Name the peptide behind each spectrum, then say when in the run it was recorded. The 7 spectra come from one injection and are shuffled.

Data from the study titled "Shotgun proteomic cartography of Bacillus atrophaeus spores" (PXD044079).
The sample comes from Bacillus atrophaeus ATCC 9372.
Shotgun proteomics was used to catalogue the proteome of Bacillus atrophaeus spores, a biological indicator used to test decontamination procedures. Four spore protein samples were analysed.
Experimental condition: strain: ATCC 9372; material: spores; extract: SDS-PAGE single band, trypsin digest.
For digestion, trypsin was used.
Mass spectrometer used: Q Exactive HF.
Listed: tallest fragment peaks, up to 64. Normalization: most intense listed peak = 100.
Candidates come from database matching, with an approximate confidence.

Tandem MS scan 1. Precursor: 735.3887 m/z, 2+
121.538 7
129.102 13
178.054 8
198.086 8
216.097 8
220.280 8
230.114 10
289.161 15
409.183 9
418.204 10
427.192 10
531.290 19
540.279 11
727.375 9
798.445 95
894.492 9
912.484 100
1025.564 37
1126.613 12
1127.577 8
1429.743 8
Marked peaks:
y9	912.484
y8	798.445
y10	1025.564
y5	531.290
y3	289.161
y11	1126.613
b6-H2O	540.279
b3	230.114
b5-H2O	427.192
y4	418.204
y9-H2O	894.492
int TN	216.097
int TN-H2O	198.086
Candidates:
#1 AGTNTINPAVIEGGR - very strong
tR = 68.0 min

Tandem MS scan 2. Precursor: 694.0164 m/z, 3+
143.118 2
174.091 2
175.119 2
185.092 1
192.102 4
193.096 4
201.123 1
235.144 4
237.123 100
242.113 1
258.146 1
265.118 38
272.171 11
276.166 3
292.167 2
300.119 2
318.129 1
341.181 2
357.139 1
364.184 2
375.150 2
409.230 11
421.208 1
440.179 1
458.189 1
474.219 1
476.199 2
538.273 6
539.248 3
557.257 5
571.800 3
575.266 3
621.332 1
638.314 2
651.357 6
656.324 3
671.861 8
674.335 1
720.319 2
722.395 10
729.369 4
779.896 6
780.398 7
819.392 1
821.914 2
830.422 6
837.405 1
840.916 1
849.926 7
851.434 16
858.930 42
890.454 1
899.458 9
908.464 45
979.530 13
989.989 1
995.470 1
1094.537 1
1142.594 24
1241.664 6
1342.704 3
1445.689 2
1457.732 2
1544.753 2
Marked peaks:
a2	237.123
y16++	908.464
y15++	858.930
b2	265.118
y9	1142.594
y7	851.434
y8	979.530
y3	409.230
y2	272.171
y6	722.395
y16-H2O++	899.458
y11++	671.861
y13++ isotope	780.398
y15-H2O++	849.926
y14++	830.422
y13++	779.896
y10	1241.664
y4	538.273
y5	651.357
y12++	729.369
y9++	571.800
y11	1342.704
y12	1457.732
y1	175.119
b3	364.184
int GTTD	375.150
b7-H2O	720.319
int TTD-H2O	300.119
int YK	292.167
y14-NH3++	821.914
y10++	621.332
int KE	258.146
y17++	989.989
int TTD	318.129
b4	421.208
int TV	201.123
Candidates:
#1 TYVGTTDTVYKEALEHPR - very strong
tR = 64.6 min

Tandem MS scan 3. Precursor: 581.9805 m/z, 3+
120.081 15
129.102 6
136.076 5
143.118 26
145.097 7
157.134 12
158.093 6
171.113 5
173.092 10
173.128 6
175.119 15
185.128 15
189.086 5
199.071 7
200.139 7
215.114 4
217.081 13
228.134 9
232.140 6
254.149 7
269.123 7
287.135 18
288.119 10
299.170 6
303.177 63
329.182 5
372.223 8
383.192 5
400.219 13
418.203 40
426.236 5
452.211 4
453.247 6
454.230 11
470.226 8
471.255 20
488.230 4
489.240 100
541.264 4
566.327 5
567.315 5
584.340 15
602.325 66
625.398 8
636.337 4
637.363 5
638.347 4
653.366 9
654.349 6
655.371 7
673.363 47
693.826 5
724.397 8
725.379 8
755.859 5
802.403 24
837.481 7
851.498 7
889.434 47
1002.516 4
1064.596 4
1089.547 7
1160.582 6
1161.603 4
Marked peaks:
y5	489.240
y6	602.325
y3	303.177
y7	673.363
y9	889.434
y4	418.203
y8	802.403
b5	471.255
b3	287.135
int LA	185.128
y1	175.119
b6	584.340
b4	400.219
int SE	217.081
int LA-CO	157.134
b5-NH3	454.230
b2	173.092
int SEA	288.119
int NL	228.134
b8-H2O	724.397
a4	372.223
b8-NH3	725.379
b3-H2O	269.123
b7	655.371
y11	1089.547
a2	145.097
int SE-H2O	199.071
int NL-CO	200.139
b9-H2O	837.481
b5-H2O	453.247
y2	232.140
y12	1160.582
int NLA	299.170
y1-NH3	158.093
b7-H2O	637.363
int SE-CO	189.086
b4-NH3	383.192
b6-H2O	566.327
b6-NH3	567.315
int TNL	329.182
y2-NH3	215.114
b7-NH3	638.347
y10	1002.516
Candidates:
#1 ATNLAIASISEAIADAGR - very strong
tR = 114.6 min

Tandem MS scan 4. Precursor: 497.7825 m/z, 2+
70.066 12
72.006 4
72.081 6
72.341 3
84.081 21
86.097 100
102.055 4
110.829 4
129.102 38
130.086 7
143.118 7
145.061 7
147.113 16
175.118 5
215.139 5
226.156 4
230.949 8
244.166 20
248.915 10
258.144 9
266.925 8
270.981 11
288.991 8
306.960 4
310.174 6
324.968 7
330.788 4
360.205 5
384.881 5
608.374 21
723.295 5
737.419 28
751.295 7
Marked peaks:
imm L/I	86.097
y1-H2O	129.102
y6	737.419
imm K-NH3	84.081
y5	608.374
y1	147.113
b3	258.144
y1-NH3	130.086
b2	145.061
y2	310.174
y6-H2O++	360.205
imm E	102.055
Candidates:
#1 SGIEGLKYK - very strong
tR = 40.2 min

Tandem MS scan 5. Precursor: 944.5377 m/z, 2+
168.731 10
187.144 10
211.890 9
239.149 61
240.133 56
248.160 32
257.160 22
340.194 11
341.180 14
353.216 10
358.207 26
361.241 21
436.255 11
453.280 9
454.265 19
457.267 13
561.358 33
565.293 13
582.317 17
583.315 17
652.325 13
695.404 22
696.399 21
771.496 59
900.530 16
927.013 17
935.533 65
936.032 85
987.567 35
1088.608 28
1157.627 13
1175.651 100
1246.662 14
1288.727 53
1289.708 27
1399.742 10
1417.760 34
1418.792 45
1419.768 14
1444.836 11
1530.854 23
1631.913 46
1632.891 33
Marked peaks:
y11	1175.651
p-NH3++	936.032
p-H2O++	935.533
b2-H2O	239.149
y7	771.496
b2-NH3	240.133
y12	1288.727
y15	1631.913
y9	987.567
y13	1417.760
y5	561.358
y2	248.160
y10	1088.608
b3	358.207
y14	1530.854
b6-H2O	695.404
b2	257.160
y3	361.241
b6-NH3	696.399
b4-NH3	454.265
b5-NH3	583.315
b5-H2O	582.317
y8	900.530
b3-NH3	341.180
y11-H2O	1157.627
b3-H2O	340.194
y13-H2O	1399.742
b4-H2O	453.280
Candidates:
#1 QKTIELSTSEPISLLTK - very strong
tR = 94.2 min

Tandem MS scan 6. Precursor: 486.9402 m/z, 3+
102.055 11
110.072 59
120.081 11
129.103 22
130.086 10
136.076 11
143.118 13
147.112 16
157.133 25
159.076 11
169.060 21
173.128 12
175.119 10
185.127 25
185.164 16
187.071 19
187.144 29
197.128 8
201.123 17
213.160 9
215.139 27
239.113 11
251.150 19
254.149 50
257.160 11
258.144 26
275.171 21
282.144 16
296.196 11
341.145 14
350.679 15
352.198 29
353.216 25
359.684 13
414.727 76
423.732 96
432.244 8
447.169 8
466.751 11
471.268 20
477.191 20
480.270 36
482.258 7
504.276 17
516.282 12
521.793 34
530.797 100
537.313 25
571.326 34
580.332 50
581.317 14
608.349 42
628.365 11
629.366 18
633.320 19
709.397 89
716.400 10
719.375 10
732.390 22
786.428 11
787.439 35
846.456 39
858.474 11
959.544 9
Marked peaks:
y9++	530.797
y7++	423.732
y6	709.397
y7-H2O++	414.727
imm H	110.072
y10++	580.332
y5	608.349
y7	846.456
y8++	480.270
y9-H2O++	521.793
y10-H2O++	571.326
int TLH	352.198
int TL-CO	187.144
int TL	215.139
y4	537.313
y1-H2O	129.103
b2-H2O	169.060
y8-H2O++	471.268
int LH	251.150
b2	187.071
int VT	201.123
y1	147.112
b3-H2O	282.144
int IV-CO	185.164
int VT-CO	173.128
a1	102.055
y11-NH3++	628.365
imm F	120.081
a2	159.076
int HT	239.113
y1-NH3	130.086
y8	959.544
int IV	213.160
int TL-H2O	197.128
b5-H2O	482.258
Candidates:
#1 EGIVTLHTAFSRK - very strong
tR = 53.4 min

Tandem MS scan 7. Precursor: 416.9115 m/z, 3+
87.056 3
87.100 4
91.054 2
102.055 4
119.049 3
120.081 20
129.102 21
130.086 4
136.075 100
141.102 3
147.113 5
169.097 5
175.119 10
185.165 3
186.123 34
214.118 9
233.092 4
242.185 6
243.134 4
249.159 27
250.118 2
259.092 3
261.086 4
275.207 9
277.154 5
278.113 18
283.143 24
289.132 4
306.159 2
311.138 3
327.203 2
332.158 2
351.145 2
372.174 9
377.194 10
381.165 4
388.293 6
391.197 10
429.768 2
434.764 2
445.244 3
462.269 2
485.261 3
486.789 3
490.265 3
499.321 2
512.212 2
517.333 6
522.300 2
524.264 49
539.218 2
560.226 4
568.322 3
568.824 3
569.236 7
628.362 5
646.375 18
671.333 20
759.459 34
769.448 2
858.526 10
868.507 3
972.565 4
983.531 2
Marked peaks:
imm Y	136.075
y6	759.459
int NV-CO	186.123
a2	249.159
y1-H2O	129.102
y5	646.375
int YN	278.113
y7	858.526
b3	391.197
int NV	214.118
y2	275.207
int LEE	372.174
y3	388.293
int LK	242.185
y4	517.333
y1	147.113
y5-H2O	628.362
b2	277.154
imm E	102.055
int LE	243.134
y8	972.565
y1-NH3	130.086
y8++	486.789
imm N	87.056
y9++ isotope	568.824
b4	490.265
int EE	259.092
int LEEL	485.261
y9++	568.322
a4	462.269
int YN-CO	250.118
y7++	429.768
int NVL	327.203
y4-H2O	499.321
Candidates:
#1 LYNVLEELKK - very strong
tR = 82.1 min